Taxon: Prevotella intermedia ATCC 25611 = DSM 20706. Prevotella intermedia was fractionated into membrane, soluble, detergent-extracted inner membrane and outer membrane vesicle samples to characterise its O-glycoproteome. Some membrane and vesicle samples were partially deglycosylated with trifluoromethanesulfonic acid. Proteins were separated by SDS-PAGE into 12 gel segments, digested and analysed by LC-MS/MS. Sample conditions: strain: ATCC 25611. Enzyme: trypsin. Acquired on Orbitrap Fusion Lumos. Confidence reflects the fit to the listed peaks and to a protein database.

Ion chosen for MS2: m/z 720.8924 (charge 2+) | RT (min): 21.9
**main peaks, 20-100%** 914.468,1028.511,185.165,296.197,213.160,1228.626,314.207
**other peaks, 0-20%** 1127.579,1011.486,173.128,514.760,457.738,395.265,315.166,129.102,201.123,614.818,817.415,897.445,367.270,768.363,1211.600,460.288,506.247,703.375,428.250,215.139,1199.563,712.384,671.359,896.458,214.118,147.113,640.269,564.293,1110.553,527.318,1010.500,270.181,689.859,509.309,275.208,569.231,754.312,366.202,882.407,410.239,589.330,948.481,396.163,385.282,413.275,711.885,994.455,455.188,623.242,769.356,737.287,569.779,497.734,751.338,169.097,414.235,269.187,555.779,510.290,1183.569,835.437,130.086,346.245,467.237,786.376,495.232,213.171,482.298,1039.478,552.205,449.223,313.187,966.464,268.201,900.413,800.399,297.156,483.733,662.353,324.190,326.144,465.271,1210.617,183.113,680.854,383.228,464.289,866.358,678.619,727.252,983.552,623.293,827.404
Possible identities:
- VLTVNPNNENAKK (prob. 99%)
Modifications: none
Theoretical neutral mass: 1439.7732 Da
Precursor error: -2.1 ppm
Intensity explained: 85%
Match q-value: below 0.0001
Observed mass: 1439.770 Da
Explained peaks: 914.468 = y8, 1028.511 = y9, 185.165 = a2, 296.197 = b3-H2O, 213.160 = b2, 1228.626 = y11, 314.207 = b3, 1127.579 = y10, 1011.486 = y9-NH3, 173.128 = internal-TV-CO, 514.760 = y9 2+, 457.738 = y8 2+, 395.265 = b4-H2O, 315.166 = internal-TVN, 129.102 = y1-H2O, 201.123 = internal-TV, 614.818 = y11 2+, 817.415 = y7, 897.445 = y8-NH3, 1211.600 = y11-NH3, 460.288 = y4, 506.247 = y9-NH3 2+, 703.375 = y6, 428.250 = internal-LTVN, 215.139 = internal-LT, 712.384 = precursor-NH3 2+, 671.359 = y12 2+, 896.458 = y8-H2O, 214.118 = internal-VN, 147.113 = y1, 640.269 = internal-PNNENA, 564.293 = y10 2+, 1110.553 = y10-NH3, 527.318 = b5, 1010.500 = y9-H2O, 509.309 = b5-H2O, 275.208 = y2, 569.231 = internal-PNNEN, 589.330 = y5, 385.282 = a4, 413.275 = b4, 711.885 = precursor-H2O 2+, 455.188 = internal-PNNE, 555.779 = y10-NH3 2+, 510.290 = b5-NH3, 835.437 = b8-NH3, 130.086 = y1-NH3, 346.245 = y3, 449.223 = y8-NH3 2+, 297.156 = internal-TVN-H2O, 662.353 = y12-H2O 2+, 326.144 = internal-NPN, 1210.617 = y11-H2O, 183.113 = internal-TV-H2O
Probably mixed in: SGNHVQVIM(+15.99)NAEK [z=2] - 396.163 = b4, 495.232 = b5, 623.293 = b6, 948.481 = y8